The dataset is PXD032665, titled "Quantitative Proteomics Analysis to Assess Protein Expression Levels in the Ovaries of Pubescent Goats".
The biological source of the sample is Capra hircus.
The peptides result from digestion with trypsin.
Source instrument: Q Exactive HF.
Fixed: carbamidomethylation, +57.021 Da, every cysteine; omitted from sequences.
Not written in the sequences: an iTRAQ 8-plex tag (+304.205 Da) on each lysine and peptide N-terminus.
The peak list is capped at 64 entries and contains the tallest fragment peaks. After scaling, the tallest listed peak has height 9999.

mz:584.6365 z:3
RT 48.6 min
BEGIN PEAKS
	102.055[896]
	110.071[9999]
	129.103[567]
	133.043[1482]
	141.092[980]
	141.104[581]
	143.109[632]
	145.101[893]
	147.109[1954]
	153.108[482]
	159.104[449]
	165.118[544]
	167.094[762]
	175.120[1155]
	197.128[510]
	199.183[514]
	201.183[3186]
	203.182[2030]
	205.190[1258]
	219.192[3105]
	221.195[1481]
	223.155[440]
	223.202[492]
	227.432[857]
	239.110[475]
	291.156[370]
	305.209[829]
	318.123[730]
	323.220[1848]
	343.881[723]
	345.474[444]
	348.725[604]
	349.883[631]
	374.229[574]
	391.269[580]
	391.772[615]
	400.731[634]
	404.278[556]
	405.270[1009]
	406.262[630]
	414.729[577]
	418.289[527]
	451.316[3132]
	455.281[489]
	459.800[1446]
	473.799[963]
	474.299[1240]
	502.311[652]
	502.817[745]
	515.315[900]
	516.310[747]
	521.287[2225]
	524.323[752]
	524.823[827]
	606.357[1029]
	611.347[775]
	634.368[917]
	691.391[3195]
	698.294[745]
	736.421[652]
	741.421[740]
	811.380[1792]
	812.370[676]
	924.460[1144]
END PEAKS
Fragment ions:
110.071 → immonium H
691.391 → b(4)
521.287 → b(2)
811.380 → y(6)
133.043 → immonium C(cam)
175.120 → y(1)
924.460 → y(7)
634.368 → b(3)
698.294 → y(5)
318.123 → y(2)-NH3
406.262 → b(1)
414.729 → b(5)^2+
Candidate: TDLGHILDFTCR
Confidence: confident
Also possible: none
Mods: only the fixed ones
Molecular formula: C69[13C]7H122N21[15N]O23S
Error: -5.8 ppm
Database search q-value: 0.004
Stretches of unproven order: D8-C11